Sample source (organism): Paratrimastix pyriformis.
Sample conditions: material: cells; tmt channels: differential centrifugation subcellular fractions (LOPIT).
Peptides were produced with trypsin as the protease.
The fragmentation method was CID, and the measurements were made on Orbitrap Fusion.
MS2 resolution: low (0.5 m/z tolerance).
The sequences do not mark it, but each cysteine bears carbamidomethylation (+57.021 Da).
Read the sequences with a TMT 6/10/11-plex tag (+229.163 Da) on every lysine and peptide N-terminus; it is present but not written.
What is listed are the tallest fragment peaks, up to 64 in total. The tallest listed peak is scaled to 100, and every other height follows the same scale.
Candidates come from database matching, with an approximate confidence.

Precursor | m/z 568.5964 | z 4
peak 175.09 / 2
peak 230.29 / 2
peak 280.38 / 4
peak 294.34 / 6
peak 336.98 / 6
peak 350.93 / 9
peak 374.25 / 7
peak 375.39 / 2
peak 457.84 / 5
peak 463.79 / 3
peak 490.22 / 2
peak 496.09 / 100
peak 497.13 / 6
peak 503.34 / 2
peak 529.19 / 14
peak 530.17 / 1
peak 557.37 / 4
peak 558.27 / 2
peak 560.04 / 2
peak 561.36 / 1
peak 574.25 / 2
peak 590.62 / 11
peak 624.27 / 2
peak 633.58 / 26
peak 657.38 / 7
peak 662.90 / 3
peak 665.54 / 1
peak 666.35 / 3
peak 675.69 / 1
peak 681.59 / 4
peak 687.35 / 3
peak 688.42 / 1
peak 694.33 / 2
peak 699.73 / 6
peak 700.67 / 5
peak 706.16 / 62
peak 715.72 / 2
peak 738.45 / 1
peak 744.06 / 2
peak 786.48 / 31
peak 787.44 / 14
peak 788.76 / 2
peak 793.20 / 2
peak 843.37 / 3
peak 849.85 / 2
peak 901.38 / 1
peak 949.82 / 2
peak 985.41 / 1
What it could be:
1. KLPSKEDVIAEAQR (99%)
Modified residues: only the fixed ones
Monoisotopic mass: 2270.3567 Da
Matched intensity: 57%
Backbone bonds with an ion: 6 of 13
Measured neutral mass: 2270.356 Da
Assignments: y3 (374.25); y6 (687.35); b1++ (294.34); b2++ (350.93); b7+++ (496.09); b8++ (793.20); b8+++ (529.19); b10+++ (590.62); b11+++ (633.58); y5-NH3 (557.37); y7 or y12++ (786.48); y3 M+1 (375.39); y5-NH3 M+1 (558.27); y6 M+1 (688.42)